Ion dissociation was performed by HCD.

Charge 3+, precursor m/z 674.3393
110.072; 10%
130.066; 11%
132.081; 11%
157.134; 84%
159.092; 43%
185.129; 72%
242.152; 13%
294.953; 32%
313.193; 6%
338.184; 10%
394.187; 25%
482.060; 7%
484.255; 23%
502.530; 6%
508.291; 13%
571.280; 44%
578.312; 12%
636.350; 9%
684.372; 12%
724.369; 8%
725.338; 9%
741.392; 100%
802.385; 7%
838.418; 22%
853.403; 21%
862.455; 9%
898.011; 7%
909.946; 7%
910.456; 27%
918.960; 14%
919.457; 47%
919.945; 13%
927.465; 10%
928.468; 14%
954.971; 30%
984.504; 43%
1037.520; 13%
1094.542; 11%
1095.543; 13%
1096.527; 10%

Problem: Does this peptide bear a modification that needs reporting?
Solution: No, none to report.

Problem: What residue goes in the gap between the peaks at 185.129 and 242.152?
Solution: The interval measures 57.023 and matches glycine (G), residue mass 57.021.

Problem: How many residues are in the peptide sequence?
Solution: Residue count: 19.

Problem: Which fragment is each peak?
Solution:
484.255 y4
571.280 y5 +S
684.372 y6 +L
741.392 y7 +G
927.465 y8 +W
984.504 y9 +G
918.960 y17²⁺
185.129 b2 +LA
242.152 b3 +G
313.193 b4 +A
578.312 b6 +QH
338.184 b7²⁺ +P
838.418 b8 +Y
1037.520 b10 +AQ
1094.542 b11 +G
724.369 y7-NH3
910.456 y8-NH3
1095.543 y10-NH3
909.946 y17-H2O²⁺
157.134 a2
394.187 int(GAQH)
110.072 Imm-H
159.092 Imm-W

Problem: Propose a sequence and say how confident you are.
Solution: LAGAQHPYAQGWGLSHLQS, 99%

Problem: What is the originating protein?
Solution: E3 ubiquitin-protein ligase RNF43 (RNF43, Q68DV7), residues 405 to 423.